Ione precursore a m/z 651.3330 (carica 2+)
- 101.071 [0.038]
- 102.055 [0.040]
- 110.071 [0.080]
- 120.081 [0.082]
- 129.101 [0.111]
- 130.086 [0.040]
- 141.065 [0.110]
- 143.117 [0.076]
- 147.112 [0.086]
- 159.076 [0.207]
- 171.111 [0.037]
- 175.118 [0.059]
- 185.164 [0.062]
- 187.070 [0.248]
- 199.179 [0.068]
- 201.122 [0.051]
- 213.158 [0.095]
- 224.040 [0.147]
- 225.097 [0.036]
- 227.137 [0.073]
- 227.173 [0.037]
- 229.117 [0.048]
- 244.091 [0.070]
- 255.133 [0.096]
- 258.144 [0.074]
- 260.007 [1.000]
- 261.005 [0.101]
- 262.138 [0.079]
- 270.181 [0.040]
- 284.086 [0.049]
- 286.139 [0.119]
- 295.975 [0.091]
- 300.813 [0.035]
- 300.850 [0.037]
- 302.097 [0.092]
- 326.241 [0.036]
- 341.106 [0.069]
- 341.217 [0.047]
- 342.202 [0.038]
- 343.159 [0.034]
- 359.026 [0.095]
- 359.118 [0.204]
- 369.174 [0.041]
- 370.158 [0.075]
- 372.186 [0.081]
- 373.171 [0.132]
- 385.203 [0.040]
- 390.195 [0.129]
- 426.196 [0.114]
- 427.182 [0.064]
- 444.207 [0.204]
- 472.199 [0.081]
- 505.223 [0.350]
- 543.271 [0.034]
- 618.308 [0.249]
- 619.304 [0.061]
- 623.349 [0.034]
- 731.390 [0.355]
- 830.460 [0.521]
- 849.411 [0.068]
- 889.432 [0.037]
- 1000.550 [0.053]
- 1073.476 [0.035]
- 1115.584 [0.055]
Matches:
* GEDGIVLIDQDK - secure, 99%
Modifications: none; Molecular formula: C55H92N14O22; Theoretical neutral mass: 1300.6511 Da; Error: +0.3 ppm; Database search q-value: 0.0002; Stretches of unproven order: G1-E2
Identified fragments:
ion	m/z
immonium Q	101.071
immonium E	102.055
y1-18	129.101
y1-17	130.086
int(GI-28)	143.117
y1	147.112
a2	159.076
int(GI)	171.111
int(IV-28)	185.164
b2	187.070
int(LI-28)	199.179
int(ID-28)	201.122
int(IV)	213.158
int(LI)	227.173
int(ID)	229.117
int(DQ)	244.091
y2	262.138
int(GIV)	270.181
b3-18	284.086
int(DGI)	286.139
b3	302.097
int(IVL)	326.241
b4-18	341.106
int(LID)	342.202
b4	359.118
y3-18	372.186
y3-17	373.171
int(DGIV)	385.203
y3	390.195
a5	444.207
b5	472.199
y4	505.223
y5	618.308
y6	731.390
y7	830.460
y10	1115.584

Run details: The digesting enzyme was trypsin. Mass spectrometer: Q Exactive HF.